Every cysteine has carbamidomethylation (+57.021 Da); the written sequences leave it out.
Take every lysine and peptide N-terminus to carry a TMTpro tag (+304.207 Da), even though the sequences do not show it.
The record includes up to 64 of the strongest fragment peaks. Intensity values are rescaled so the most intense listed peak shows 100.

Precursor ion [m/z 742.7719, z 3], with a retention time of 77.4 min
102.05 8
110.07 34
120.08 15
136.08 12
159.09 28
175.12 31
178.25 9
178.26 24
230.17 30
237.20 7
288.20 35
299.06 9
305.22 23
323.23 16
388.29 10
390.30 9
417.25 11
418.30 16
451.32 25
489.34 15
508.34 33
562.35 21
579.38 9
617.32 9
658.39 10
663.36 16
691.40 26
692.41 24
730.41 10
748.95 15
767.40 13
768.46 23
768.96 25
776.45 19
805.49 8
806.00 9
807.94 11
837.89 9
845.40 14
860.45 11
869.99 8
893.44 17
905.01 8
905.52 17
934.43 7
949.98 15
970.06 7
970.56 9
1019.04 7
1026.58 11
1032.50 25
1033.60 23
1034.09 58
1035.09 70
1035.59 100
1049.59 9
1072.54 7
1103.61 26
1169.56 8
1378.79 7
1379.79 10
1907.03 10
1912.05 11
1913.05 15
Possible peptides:
- LASDKPYILAEELR, 99%
Chemical formula: C89[13C]14H170N20[15N]4O29; Mass error: +1.0 ppm; Intensity explained: 33%; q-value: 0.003; Protein: Alpha-actinin-2 (Actn2, Q9JI91); Position in protein: 838-851; Neutral mass: 2225.294 Da; Residues whose order the peaks leave open: S3-D4, P6-Y7, A10-E11
Matched peaks: 102.05 imm(E), 136.08 imm(Y), 175.12 y1, 288.20 y2, 305.22 tag ion, 390.30 a1, 417.25 y3, 418.30 b1, 489.34 b2, 562.35 b5²⁺, 617.32 y5, 691.40 b4, 692.41 b7²⁺, 730.41 y6, 748.95 b8²⁺, 768.46 y10²⁺, 768.96 y10²⁺ M+1, 805.49 b9²⁺, 806.00 b9²⁺ M+1, 905.01 y13²⁺, 970.06 b12²⁺, 970.56 b12²⁺ M+1, 1103.61 y9

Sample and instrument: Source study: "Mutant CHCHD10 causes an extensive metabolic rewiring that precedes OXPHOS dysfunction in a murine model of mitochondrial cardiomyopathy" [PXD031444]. The origin of the sample is Mus musculus. Recorded for this sample: material: heart. Protein digestion was performed with trypsin. Note that the data were acquired on Orbitrap Fusion Lumos with HCD fragmentation.